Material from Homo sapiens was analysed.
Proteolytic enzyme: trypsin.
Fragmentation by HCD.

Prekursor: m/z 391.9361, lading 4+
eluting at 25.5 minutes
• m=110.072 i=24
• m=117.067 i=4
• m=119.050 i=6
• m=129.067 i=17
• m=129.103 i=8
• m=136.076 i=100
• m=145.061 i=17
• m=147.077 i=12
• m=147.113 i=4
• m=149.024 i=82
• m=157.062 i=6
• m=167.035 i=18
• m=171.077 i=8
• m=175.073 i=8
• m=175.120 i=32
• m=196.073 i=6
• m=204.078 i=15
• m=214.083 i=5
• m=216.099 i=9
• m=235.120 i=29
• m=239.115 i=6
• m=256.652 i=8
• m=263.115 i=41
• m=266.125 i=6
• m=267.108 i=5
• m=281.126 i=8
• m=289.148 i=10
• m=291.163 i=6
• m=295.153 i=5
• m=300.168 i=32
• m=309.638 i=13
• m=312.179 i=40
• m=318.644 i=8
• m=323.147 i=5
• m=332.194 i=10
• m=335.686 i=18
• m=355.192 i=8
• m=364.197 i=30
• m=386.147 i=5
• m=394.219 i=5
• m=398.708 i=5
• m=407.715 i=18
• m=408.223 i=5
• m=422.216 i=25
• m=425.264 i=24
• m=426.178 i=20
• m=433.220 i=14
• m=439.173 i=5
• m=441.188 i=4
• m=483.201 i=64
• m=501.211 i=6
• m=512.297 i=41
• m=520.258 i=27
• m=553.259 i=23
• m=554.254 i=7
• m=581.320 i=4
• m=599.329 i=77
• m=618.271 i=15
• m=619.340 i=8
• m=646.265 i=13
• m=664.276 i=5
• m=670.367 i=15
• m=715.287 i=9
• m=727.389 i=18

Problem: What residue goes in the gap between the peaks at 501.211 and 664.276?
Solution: The step is 163.065; tyrosine (Y) has residue mass 163.063 and matches it.

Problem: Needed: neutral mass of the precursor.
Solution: Neutral mass = 4 × (m/z − 1.00728) = 1563.715 Da.

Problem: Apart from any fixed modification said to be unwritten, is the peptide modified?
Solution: Yes, namely acetylation on the N-terminus.

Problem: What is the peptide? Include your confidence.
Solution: [Acetyl]-THYGYSSGASSLHR
Confidence: almost certain

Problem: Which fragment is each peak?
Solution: 175.120 is y1, 312.179 is y2, 425.264 is y3, 512.297 is y4, 256.652 is y4++, 599.329 is y5, 300.168 is y5++, 670.367 is y6, 335.686 is y6++, 727.389 is y7, 364.197 is y7++, 407.715 is y8++, 281.126 is b2, 501.211 is b4, 664.276 is b5, 295.153 is y2-NH3, 581.320 is y5-H2O, 291.163 is y5-H2O++, 355.192 is y7-H2O++, 398.708 is y8-H2O++, 263.115 is b2-H2O, 426.178 is b3-H2O, 483.201 is b4-H2O, 646.265 is b5-H2O, 618.271 is b12-H2O++, 117.067 is int(SG-CO), 129.067 is int(GA), 145.061 is int(SG), 147.077 is int(SS-CO), 157.062 is int(SS-H2O), 175.073 is int(SS), 216.099 is int(SGA), 110.072 is H immonium, 136.076 is Y immonium

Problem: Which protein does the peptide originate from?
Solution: Dipeptidase 1 (DPEP1, P16444), residues 379 to 392.